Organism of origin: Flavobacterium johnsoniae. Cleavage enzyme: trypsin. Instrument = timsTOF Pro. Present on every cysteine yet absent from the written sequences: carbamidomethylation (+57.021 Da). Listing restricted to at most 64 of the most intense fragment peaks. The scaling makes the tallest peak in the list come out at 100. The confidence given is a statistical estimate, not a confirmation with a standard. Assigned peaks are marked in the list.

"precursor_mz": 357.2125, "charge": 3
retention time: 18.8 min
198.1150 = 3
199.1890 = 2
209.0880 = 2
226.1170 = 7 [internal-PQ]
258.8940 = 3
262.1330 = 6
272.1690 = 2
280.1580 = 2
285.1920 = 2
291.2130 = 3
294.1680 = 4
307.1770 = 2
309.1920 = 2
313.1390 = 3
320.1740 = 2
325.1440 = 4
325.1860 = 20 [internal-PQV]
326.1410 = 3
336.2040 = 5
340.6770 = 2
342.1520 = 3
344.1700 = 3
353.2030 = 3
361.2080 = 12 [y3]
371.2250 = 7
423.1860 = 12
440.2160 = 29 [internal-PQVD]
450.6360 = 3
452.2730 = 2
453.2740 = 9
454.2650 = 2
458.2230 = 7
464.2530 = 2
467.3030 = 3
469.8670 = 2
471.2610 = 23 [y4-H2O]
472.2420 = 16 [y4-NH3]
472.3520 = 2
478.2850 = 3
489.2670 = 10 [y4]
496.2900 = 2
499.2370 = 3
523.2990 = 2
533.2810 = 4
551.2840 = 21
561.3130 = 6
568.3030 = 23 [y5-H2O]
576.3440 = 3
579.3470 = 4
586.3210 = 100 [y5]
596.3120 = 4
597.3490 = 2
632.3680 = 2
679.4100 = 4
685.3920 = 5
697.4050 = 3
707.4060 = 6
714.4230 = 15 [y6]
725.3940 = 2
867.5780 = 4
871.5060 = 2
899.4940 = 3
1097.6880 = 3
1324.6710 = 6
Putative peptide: IEIKPQVDK (90%)
Modified residues: none | Theoretical neutral mass: 1068.6179 Da | Precursor error: -2.1 ppm | Share of listed intensity explained: 55% | Species: Flavobacterium johnsoniae | Stretches of unproven order: I1-I3, V7-K9